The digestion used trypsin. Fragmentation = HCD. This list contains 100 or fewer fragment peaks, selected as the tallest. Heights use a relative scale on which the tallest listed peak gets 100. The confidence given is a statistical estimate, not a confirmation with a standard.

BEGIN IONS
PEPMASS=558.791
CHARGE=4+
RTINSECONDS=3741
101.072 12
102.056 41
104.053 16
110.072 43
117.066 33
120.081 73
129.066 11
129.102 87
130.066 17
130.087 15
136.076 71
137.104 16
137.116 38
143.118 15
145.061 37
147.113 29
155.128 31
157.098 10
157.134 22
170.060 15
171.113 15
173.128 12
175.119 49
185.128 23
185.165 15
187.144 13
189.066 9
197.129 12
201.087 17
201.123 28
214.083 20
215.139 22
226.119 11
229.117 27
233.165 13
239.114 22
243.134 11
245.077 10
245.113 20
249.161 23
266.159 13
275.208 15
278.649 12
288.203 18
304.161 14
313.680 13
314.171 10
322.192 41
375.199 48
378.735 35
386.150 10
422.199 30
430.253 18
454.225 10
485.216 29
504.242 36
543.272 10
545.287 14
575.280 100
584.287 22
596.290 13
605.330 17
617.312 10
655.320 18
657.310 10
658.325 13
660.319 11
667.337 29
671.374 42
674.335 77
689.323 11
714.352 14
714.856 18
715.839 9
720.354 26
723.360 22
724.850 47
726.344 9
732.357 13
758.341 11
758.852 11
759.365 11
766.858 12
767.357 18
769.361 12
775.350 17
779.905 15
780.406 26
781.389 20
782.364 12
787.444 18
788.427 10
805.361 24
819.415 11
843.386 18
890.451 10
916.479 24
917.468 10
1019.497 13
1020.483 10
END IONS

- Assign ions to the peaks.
  y1+ +R 175.119
y2+ +E 304.161
y3+ +A 375.199
y4+ +E 504.242
y5+ +A 575.280
y8+ +EIV 916.479
y12++ 667.337
y13++ +D 724.850
y14++ +I 781.389
b2++ +KK 129.102
b6+ 671.374
b13++ 723.360
b14++ +I 779.905
y12-H2O++ 658.325
y13-H2O++ 715.839
b13-H2O++ 714.352
b13-NH3++ 714.856
imm E 102.056
b14++ iso1 780.406

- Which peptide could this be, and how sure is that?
  KKEEGVIDSSDKEIVAEAER, almost certain, 99%

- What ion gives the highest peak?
  m/z 575.280 is assigned as y5+, that is, the last 5 residues (AEAER), charge 1+.